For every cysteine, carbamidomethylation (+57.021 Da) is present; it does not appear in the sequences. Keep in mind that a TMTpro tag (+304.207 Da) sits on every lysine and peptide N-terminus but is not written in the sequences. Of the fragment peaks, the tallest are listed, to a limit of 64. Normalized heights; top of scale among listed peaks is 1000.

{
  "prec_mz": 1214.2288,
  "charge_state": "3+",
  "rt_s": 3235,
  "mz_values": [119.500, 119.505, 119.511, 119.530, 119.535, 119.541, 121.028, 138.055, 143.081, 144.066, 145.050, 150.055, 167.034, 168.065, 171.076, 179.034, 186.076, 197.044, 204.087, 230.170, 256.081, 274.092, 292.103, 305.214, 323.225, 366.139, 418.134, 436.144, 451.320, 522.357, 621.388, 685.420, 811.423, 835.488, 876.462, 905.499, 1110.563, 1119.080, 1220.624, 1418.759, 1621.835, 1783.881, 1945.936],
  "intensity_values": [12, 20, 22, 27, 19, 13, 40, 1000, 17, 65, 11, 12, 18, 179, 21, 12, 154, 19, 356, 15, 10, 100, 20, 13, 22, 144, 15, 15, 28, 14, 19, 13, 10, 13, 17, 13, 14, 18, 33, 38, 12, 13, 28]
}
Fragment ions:
mz,ion
451.32,y1 +K
522.36,y2 +A
685.42,y3 +Y
876.46,b5
138.06,HexNAc fragment oxonium
144.07,HexNAc fragment oxonium
168.07,HexNAc-2H2O oxonium
186.08,HexNAc-H2O oxonium
204.09,HexNAc oxonium
366.14,HexHexNAc oxonium
1119.08,Y0^2+
1220.62,Y1^2+
305.21,whole tag
Likeliest peptide: VDLEDFENNTAYAK, glycosylated (about 1404 Da of glycan, composition uncertain) - 90%

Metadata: Taxonomy: Homo sapiens. Sample conditions: material: aortic valve leaflet; extract: guanidine HCl extract, glycopeptide enriched (HILIC-Z); multiplexed groups: control valve, noncalcified and calcified regions of diseased valve, pooled reference. The digesting enzyme was trypsin. Instrument used: Orbitrap Ascend. Fragmentation used: HCD.